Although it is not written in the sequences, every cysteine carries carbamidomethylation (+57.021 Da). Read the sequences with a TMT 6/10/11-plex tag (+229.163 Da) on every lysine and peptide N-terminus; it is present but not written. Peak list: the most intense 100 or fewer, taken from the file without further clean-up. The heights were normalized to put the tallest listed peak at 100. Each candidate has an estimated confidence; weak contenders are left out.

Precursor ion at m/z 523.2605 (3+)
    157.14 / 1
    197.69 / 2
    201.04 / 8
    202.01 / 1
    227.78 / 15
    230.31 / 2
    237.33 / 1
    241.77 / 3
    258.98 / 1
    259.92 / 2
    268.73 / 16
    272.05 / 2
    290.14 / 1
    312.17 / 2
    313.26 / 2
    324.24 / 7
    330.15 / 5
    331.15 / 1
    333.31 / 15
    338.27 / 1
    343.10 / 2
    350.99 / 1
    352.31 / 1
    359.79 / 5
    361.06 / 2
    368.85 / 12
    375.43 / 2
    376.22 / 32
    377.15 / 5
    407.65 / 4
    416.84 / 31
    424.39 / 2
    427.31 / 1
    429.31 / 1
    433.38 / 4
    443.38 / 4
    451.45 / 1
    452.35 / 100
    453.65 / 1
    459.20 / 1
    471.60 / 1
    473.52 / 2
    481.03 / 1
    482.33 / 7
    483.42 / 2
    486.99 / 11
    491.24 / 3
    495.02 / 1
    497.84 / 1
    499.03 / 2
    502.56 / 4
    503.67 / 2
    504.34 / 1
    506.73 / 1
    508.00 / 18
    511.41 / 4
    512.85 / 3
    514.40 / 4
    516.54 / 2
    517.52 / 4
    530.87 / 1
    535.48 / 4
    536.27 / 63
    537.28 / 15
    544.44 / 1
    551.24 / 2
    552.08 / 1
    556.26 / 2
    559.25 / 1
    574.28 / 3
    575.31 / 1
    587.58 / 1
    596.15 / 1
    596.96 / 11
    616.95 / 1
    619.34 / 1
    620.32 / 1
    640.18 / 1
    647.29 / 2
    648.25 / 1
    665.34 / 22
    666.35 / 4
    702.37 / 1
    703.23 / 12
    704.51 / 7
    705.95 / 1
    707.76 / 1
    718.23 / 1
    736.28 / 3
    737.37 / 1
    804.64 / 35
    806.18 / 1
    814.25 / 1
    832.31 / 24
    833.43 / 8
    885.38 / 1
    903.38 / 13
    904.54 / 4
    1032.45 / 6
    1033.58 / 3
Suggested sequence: GEGTEEAECK
Confidence in the match: 99%
PTMs: only the fixed ones | Error: -0.3 ppm | Bond coverage: 6 of 9 | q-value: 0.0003 | Species: Homo sapiens | Measured neutral mass: 1566.760 Da
Peak assignments:
m/z 376.22: y1
m/z 536.27: y2
m/z 268.73: y2^2
m/z 665.34: y3
m/z 333.31: y3^2
m/z 736.28: y4
m/z 368.85: y4^2
m/z 433.38: y5^2
m/z 574.28: b4
m/z 703.23: b5
m/z 832.31: b6
m/z 416.84: b6^2
m/z 903.38: b7
m/z 452.35: b7^2
m/z 1032.45: b8
m/z 596.96: b9^2
m/z 647.29: y3-18
m/z 343.10: b5-18^2
m/z 407.65: b6-18^2
m/z 377.15: y1+i
m/z 537.28: y2+i
m/z 575.31: b4+i
m/z 648.25: y3-18+i
m/z 666.35: y3+i
m/z 737.37: y4+i
m/z 833.43: b6+i
m/z 904.54: b7+i
m/z 1033.58: b8+i

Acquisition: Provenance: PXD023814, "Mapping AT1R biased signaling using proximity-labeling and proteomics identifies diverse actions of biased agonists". Origin (species): Homo sapiens. Protein cleavage by trypsin. The spectra were recorded with CID fragmentation. Low-resolution MS/MS; allow 0.5 m/z on fragment masses.